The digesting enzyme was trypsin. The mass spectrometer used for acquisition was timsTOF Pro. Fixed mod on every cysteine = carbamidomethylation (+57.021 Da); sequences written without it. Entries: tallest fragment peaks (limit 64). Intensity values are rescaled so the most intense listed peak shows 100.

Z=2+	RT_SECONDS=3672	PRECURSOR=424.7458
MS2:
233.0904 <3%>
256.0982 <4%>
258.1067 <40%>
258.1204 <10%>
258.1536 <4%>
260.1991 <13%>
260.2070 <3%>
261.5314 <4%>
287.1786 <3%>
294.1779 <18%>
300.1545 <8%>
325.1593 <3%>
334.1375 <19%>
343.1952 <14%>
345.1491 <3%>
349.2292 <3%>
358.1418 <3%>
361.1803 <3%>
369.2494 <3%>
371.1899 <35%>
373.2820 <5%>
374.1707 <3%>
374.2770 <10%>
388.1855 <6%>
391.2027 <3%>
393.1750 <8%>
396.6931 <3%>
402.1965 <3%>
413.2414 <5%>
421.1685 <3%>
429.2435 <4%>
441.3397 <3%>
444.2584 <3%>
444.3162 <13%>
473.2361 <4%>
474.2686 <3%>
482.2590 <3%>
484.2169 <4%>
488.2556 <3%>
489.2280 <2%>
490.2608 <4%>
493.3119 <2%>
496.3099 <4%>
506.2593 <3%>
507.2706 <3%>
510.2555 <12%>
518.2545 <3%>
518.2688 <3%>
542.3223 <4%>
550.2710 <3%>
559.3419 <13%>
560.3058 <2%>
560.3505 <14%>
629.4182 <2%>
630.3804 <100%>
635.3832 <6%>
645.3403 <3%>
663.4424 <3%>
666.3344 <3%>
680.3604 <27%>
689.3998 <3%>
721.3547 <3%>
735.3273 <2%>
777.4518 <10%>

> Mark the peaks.
260.1991 is y2 +IK, 373.2820 is y3 +L, 444.3162 is y4 +A, 559.3419 is y5 +D, 630.3804 is y6 +A, 777.4518 is y7 +F, 542.3223 is y5-NH3, 258.1067 is internal ADA, 300.1545 is internal DAL, 334.1375 is internal FAD, 371.1899 is internal ADAL, 413.2414 is internal DALI

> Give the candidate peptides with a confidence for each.
AFADALIK [99%]

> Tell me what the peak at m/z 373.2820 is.
The m/z 373.2820 peak is y3, meaning the last 3 residues (LIK), charge 1+.